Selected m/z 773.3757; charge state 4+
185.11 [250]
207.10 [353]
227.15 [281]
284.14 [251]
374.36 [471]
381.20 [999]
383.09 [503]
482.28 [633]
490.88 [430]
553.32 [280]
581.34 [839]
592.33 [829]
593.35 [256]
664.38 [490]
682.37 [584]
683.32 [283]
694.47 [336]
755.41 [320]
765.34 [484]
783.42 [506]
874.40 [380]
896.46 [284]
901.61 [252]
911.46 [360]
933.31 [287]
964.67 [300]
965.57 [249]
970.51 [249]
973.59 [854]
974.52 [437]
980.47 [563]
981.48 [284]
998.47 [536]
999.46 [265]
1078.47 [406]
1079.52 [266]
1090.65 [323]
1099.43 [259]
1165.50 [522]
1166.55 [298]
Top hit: R(+10)PFAVTTQSFGSNAEGQHSGFGPQPNPEK(+8)
ID confidence: 0.99
Modified residues: a heavy SILAC label on R1 and a heavy SILAC label on K29; Mass error: +0.9 ppm; Explained intensity: 67%; Source protein: Leukocyte receptor cluster member 8 (LENG8, Q96PV6); Protein positions: 241-269; Species: Homo sapiens; Neutral mass: 3089.474 Da
Interpreted peaks:
381.20 y3
973.59 y19(2+)
581.34 b5
592.33 y5
482.28 b4
682.37 b6
980.47 b9-18
998.47 b9
1165.50 y11
783.42 b7
664.38 b6-18
1078.47 y10
874.40 y8
911.46 b8
1090.65 y21(2+)
1166.55 y11 M+1
683.32 b6 M+1
553.32 a5
1079.52 y10 M+1
999.46 b9 M+1
593.35 y5 M+1
901.61 y17(2+)
284.14 y2
970.51 a9

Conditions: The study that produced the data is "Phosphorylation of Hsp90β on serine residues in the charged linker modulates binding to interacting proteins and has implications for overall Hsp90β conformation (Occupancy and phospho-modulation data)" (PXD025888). Taxon: Homo sapiens. Recorded on Orbitrap Fusion. Fragment m/z values are accurate only to about 0.5.